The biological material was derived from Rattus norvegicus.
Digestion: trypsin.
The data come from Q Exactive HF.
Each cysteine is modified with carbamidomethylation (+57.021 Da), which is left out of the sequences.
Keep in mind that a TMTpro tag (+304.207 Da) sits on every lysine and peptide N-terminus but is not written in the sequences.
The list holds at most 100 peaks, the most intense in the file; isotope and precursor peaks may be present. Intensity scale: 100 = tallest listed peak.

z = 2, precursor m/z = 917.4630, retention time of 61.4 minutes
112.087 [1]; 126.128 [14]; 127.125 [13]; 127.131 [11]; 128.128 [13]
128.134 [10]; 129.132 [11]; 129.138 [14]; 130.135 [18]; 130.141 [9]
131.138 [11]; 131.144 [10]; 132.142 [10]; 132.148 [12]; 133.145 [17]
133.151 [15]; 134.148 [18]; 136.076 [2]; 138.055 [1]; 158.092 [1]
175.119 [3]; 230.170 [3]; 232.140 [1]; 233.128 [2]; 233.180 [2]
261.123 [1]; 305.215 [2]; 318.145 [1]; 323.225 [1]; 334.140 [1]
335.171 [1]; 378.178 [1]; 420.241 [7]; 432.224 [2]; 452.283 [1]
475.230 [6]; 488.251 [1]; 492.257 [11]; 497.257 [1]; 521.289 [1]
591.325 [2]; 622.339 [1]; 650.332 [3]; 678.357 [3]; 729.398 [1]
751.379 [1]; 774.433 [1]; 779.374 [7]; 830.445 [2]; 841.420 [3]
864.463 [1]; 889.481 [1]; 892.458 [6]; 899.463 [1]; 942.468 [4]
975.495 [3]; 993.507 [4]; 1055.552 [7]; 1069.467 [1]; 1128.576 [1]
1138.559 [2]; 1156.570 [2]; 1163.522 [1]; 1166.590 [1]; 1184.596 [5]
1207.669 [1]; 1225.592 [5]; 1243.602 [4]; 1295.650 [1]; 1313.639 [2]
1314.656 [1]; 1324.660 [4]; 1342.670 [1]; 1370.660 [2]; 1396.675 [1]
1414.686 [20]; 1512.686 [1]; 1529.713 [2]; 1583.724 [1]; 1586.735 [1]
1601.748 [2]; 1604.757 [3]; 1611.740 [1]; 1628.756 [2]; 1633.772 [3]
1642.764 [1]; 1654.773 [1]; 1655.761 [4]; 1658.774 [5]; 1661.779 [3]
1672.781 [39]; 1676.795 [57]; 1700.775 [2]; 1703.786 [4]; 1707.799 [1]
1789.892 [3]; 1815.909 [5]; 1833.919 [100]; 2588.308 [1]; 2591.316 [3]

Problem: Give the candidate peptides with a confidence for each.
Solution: {"DTEELTYSVPYGR": "99%"}

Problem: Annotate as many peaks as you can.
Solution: imm R-17 at 112.087; reporter at 126.128; reporter at 127.125; reporter at 127.131; reporter at 128.128; reporter at 128.134; reporter at 129.132; reporter at 129.138; reporter at 130.135; reporter at 130.141; reporter at 131.138; reporter at 131.144; reporter at 132.142; reporter at 132.148; reporter at 133.145; reporter at 133.151; reporter at 134.148; imm Y at 136.076; y1-17 at 158.092; y1 at 175.119; y2 at 232.140; whole tag at 305.215; internal-PYG at 318.145; y3-17 at 378.178; b1 at 420.241; y4-17 at 475.230; y4 at 492.257; b2 at 521.289; y5 at 591.325; a3 at 622.339; b3 at 650.332; y6 at 678.357; a4 at 751.379; b4 at 779.374; y7 at 841.420; a5 at 864.463; b5 at 892.458; y8 at 942.468; b6-18 at 975.495; b6 at 993.507; y9 at 1055.552; a7 at 1128.576; b7-18 at 1138.559; b7 at 1156.570; y10-18 at 1166.590; y10 at 1184.596; b8-18 at 1225.592; b8 at 1243.602; y11 at 1313.639; b9-18 at 1324.660; b9 at 1342.670; y12-18 at 1396.675; y12 at 1414.686; p at 1833.919

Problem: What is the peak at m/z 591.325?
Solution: Peak at m/z 591.325, assigned y5: the last 5 residues (VPYGR), charge 1+.

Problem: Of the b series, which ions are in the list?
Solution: b1, b2, b3, b4, b5, b6, b7, b8 and b9.

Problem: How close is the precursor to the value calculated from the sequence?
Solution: m/z (calc) = 917.4631; error = -0.1 ppm.

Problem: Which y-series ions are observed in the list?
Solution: y1, y2, y4, y5, y6, y7, y8, y9, y10, y11 and y12.